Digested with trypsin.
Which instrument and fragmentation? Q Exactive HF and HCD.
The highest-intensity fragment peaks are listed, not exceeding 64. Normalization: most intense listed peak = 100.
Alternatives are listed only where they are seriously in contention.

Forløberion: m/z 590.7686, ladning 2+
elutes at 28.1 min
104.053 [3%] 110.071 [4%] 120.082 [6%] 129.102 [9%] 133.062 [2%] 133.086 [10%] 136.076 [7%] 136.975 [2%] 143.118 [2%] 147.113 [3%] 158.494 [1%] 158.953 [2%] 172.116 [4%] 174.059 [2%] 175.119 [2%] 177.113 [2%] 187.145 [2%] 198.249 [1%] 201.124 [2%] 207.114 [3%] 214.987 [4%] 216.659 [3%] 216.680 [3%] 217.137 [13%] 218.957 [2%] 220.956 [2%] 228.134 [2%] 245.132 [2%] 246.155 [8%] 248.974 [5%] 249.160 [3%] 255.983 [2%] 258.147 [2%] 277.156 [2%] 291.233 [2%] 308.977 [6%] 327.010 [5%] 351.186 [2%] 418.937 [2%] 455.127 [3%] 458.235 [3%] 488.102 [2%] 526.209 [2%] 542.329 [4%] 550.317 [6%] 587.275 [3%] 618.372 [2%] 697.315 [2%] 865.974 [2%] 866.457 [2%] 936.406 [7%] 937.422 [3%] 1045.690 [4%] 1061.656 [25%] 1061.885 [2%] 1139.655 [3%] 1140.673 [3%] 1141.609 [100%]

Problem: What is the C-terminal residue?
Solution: Arginine, i.e. R.

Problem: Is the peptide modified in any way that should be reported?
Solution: No, there is none to report.

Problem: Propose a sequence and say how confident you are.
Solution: MLSFDEPDAR
Estimated probability: 0.98
Competing matches: -

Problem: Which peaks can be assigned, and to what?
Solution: 217.14 a2, 246.16 y2, 936.41 y8, 120.08 imm(F), 458.24 y4, 587.28 y5, 104.05 imm(M), 245.13 b2, 175.12 y1

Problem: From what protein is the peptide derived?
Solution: PH domain-containing protein (H312_03647, A0A059EVN3), residues 311 to 320.

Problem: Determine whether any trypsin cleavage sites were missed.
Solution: Zero.

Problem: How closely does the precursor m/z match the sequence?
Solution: The theoretical value, m/z 590.7688, yields a relative error of -0.3 ppm.